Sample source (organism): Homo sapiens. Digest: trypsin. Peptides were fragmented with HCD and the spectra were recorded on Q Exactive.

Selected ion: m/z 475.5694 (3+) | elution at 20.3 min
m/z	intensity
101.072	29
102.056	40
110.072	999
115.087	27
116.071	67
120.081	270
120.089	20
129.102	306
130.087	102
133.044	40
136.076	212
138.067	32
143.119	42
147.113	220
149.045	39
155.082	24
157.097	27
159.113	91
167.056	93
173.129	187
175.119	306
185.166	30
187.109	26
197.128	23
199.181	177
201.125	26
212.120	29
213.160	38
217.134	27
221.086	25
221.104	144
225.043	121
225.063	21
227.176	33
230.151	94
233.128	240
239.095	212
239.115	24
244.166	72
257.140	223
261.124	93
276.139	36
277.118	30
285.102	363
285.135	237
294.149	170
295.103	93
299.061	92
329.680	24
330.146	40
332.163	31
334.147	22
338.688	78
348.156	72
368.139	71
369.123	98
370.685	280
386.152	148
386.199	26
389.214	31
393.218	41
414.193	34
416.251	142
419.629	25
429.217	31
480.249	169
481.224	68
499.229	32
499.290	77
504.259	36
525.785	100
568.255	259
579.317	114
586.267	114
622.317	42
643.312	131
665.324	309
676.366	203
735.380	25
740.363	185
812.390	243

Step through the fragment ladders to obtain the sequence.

For the precursor at m/z 475.5694 in charge state 3+, the neutral mass is 1423.686 Da.

Starting from water plus a proton (19.018), the y series reads from the C-terminus:
y1 147.113: +128.095 = K
y2 294.149: +147.036 = M(+15.99)
y3 393.218: +99.069 = V
y4 480.249: +87.031 = S
y5 643.312: +163.063 = Y
y6 740.363: +97.051 = P
Going from the last y ion to the whole peptide (MH+): 684.33 = residues not identified by this step

b fragments, read from the N-terminus, starting with one proton (1.007):
b2 285.102: +284.095 = a gap that could be H + M(+15.99)
b3 386.152: +101.050 = T
b4 499.229: +113.077 = L/I
b5 586.267: +87.038 = S

The complement of y 740.363 lies 99.07 from b 586.267: V

Result: [gap 284.095]TLSVPYSVM(ox)K, incomplete where a mass is shown. Mass does not tell L from I, so L stands for either.

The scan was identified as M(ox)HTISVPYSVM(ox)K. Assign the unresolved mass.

- M(ox)H: calculated 284.094, observed 284.095
Whole peptide: calculated 1423.684 Da, measured 1423.686.

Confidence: high, 99%
Peak assignments:
| m/z | ion |
|---|---|
| 110.072 | imm(H) |
| 129.102 | y1-H2O |
| 130.087 | y1-NH3 |
| 136.076 | imm(Y) |
| 147.113 | y1 |
| 221.104 | b2-CH4SO |
| 230.151 | y2-CH4SO |
| 276.139 | y2-H2O |
| 277.118 | y2-NH3 |
| 285.102 | b2 |
| 294.149 | y2 |
| 330.146 | PYS-H2O internal |
| 338.688 | y6-CH4SO²⁺ |
| 348.156 | PYS internal |
| 368.139 | b3-H2O |
| 370.685 | y6²⁺ |
| 386.152 | b3 |
| 393.218 | y3 |
| 416.251 | y4-CH4SO |
| 480.249 | y4 |
| 481.224 | b4-H2O |
| 499.229 | b4 |
| 568.255 | b5-H2O |
| 579.317 | y5-CH4SO |
| 586.267 | b5 |
| 643.312 | y5 |
| 676.366 | y6-CH4SO |
| 740.363 | y6 |